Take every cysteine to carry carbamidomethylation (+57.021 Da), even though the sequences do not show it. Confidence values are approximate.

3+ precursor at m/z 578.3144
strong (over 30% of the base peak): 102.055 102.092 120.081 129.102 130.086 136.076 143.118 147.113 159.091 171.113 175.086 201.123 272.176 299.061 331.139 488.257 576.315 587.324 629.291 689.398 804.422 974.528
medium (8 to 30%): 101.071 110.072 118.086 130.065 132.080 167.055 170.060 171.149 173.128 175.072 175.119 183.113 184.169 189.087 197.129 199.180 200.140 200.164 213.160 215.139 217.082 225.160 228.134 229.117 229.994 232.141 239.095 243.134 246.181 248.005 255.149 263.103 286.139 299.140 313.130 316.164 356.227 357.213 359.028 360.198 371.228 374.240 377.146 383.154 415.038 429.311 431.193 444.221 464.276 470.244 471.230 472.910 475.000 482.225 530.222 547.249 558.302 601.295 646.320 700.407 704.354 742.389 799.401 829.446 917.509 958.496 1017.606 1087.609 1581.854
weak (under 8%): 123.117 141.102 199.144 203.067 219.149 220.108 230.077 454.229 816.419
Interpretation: FDNIGVLGLDLW[Oxidation]QVK - fairly high
Modified residues: oxidation on W12; Formula: C81H125N19O23; Mass error: +1.0 ppm; Intensity explained: 38%; Protein match: Calreticulin (calr3b, A0A0R4IL29); Residues: 309-323; Organism: Danio rerio; Residues the ladder does not order: F1-D2, I4-G5
Peaks accounted for: y1 = 147.113; y2 = 246.181; y3 = 374.240; y4 = 576.315; y5 = 689.398; y6 = 804.422; y7 = 917.509; y8 = 974.528; y9 = 1087.609; b2 = 263.103; b3 = 377.146; b5 = 547.249; b6 = 646.320; b8 = 816.419; y1-H2O = 129.102; y1-NH3 = 130.086; y3-H2O = 356.227; y3-NH3 = 357.213; y4-H2O = 558.302; b5-NH3 = 530.222; b6-NH3 = 629.291; b8-NH3 = 799.401; GLD internal = 286.139; DLW[Oxidation] internal = 431.193; LW[Oxidation]Q internal = 444.221; Imm-Q = 101.071; Imm-F = 120.081; Imm-W = 159.091

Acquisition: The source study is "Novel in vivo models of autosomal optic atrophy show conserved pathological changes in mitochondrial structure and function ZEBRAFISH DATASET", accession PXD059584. Taxonomy: Danio rerio. The study tests how loss of Opa1, the gene behind autosomal optic atrophy, affects mitochondrial proteins in vivo, using zebrafish opa1 crispant larvae. Heads of opa1 crispant and buffer-injected control larvae at about 123 hours post fertilisation were compared by label-free proteomics. Conditions of this sample: material: larval heads. Peptides were produced with trypsin as the protease. Acquisition was done on Q Exactive. Fragment peaks have been charge-reduced to 1+ wherever their charge could be determined.